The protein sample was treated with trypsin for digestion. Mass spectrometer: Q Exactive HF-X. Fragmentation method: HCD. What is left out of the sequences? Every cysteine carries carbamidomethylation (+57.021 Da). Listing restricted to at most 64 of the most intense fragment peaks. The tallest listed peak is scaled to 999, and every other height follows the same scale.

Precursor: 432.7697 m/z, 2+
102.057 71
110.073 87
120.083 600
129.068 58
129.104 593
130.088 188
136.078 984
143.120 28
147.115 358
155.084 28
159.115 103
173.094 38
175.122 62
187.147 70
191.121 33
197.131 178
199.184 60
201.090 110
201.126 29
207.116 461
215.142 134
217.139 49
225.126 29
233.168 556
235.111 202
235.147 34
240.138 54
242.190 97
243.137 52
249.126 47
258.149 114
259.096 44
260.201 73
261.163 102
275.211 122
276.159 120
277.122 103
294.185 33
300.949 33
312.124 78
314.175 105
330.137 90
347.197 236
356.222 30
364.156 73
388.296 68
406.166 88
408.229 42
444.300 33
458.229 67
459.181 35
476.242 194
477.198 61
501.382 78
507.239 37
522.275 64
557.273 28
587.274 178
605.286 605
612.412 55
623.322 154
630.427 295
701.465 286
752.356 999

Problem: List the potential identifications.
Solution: YAELLKK (98%)

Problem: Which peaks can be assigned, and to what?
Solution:
102.057 immonium E
129.104 y1-H2O
130.088 y1-NH3
136.078 immonium Y
147.115 y1
207.116 a2
235.111 b2
275.211 y2
314.175 internal AEL
356.222 internal ELL
364.156 b3
388.296 y3
501.382 y4
612.412 y5-H2O
630.427 y5
701.465 y6